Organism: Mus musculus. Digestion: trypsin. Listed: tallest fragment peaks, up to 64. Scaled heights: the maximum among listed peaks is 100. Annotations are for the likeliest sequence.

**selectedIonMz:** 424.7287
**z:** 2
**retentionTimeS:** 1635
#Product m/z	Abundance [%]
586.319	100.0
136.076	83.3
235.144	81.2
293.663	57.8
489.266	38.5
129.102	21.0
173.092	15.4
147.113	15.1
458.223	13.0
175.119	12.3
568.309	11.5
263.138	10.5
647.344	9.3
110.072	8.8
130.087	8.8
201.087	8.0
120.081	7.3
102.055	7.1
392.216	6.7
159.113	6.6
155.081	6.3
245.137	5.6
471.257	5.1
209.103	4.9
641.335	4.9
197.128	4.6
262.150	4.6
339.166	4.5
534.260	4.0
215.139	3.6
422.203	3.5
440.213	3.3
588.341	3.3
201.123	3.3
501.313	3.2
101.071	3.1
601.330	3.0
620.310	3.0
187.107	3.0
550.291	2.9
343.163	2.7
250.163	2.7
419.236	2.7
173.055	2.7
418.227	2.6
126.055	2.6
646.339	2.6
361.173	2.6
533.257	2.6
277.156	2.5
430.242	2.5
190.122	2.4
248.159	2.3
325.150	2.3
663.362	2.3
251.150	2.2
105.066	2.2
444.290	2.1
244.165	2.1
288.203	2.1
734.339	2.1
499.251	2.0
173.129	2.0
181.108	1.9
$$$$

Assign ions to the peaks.
147.113: y1+ | 248.159: y2+ | 392.216: y4+ | 489.266: y5+ | 245.137: y5++ | 586.319: y6+ | 293.663: y6++ | 263.138: b2+ | 129.102: y1-H2O+ | 130.087: y1-NH3+ | 471.257: y5-H2O+ | 568.309: y6-H2O+ | 235.144: a2+ | 155.081: int(PG) | 197.128: int(VP) | 339.166: int(PPGS) | 343.163: int(PGST) | 440.213: int(PPGST) | 136.076: immonium Y

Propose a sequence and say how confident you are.
* YVPPGSTK (high)

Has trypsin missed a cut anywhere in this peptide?
The peptide contains none.

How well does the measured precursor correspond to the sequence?
Calculated m/z 424.7293 implies an error of -1.3 ppm.

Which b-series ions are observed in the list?
b2.